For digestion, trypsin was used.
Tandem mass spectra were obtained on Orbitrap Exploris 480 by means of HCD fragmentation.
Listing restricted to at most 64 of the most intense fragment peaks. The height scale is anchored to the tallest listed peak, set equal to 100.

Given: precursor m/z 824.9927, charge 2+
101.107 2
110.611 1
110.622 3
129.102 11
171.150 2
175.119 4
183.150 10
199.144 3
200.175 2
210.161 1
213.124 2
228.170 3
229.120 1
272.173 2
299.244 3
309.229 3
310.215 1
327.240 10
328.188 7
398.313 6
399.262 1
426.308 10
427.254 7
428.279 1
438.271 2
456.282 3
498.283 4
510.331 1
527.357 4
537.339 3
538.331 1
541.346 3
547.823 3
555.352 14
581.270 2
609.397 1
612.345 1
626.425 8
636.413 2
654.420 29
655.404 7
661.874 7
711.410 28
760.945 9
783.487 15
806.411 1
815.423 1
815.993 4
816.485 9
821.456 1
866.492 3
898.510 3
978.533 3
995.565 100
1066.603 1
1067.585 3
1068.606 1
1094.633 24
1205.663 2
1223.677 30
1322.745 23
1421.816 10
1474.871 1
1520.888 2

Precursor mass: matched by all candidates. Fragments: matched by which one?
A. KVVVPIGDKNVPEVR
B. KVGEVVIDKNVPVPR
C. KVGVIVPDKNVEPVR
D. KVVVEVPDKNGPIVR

The peptide is KVVVEVPDKNGPIVR (D). Matched b and y ions: 13 for A, 8 for B, 7 for C and 23 for D.

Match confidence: confident
Ions assigned: 101.11 (a1) | 171.15 (int(VV-CO)) | 175.12 (y1) | 199.14 (int(VV)) | 200.18 (a2) | 210.16 (b2-H2O) | 228.17 (b2) | 229.12 (int(VE)) | 299.24 (a3) | 309.23 (b3-H2O) | 310.22 (b3-NH3) | 327.24 (b3) | 328.19 (int(VVE)) | 398.31 (a4) | 426.31 (b4) | 427.25 (int(VVVE)) | 498.28 (y9++) | 527.36 (a5) | 537.34 (b5-H2O) | 541.35 (y5) | 547.82 (y10++) | 555.35 (b5) | 612.35 (y11++) | 626.43 (a6) | 636.41 (b6-H2O) | 654.42 (b6) | 661.87 (y12++) | 711.41 (y13++) | 760.95 (y14++) | 783.49 (y7) | 815.99 (precursor-H2O++) | 816.49 (precursor-NH3++) | 866.49 (b8) | 898.51 (y8) | 978.53 (y9-NH3) | 995.57 (y9) | 1094.63 (y10) | 1205.66 (y11-H2O) | 1223.68 (y11) | 1322.75 (y12) | 1421.82 (y13) | 1474.87 (b14) | 1520.89 (y14)